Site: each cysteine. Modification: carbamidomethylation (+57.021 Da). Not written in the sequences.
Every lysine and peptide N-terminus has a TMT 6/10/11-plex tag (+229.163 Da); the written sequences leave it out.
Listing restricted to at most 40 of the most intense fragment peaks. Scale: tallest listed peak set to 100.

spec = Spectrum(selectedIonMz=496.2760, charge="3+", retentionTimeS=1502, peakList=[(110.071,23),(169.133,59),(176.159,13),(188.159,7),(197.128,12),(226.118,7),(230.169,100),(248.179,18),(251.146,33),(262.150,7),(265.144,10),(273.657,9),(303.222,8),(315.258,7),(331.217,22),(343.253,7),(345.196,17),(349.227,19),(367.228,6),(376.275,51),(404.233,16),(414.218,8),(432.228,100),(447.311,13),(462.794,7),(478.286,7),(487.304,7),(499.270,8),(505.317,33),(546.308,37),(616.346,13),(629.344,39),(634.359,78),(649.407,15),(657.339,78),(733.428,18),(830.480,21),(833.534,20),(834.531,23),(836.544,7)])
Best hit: DSPQPVEEK
Estimated confidence: secure
Formula: C59[13C]8H109N13[15N]2O22
Calculated monoisotopic mass: 1485.8081 Da
Matched intensity: 67%
Bonds covered: 7 of 8
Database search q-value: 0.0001
Source protein: Ubiquinol-cytochrome c reductase complex assembly factor 1 (UQCC1, Q9NVA1)
Protein positions: 81-89
Order taken from the database: P3-Q4
Annotation:
- 432.228: b2
- 230.169: intact tag
- 634.359: y3
- 657.339: b4
- 169.133: internal PV-CO
- 376.275: y1
- 629.344: a4
- 505.317: y2
- 830.480: y5
- 733.428: y4
- 345.196: b1
- 404.233: a2
- 616.346: y3-H2O
- 197.128: internal PV
- 414.218: b2-H2O
- 226.118: internal PQ
- 487.304: y2-H2O

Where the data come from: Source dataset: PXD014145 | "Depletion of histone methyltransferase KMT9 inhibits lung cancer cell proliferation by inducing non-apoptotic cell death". The sample was taken from Homo sapiens. Conditions of this sample: strain: A549; material: cells; time: 3 days after transfection; medium: DMEM with 10% fetal calf serum; mixed conditions: siControl and siKMT9alpha knock-down, 4 replicates each. Peptides were produced with trypsin as the protease. The mass spectrometer used was Q Exactive, with HCD as the fragmentation method.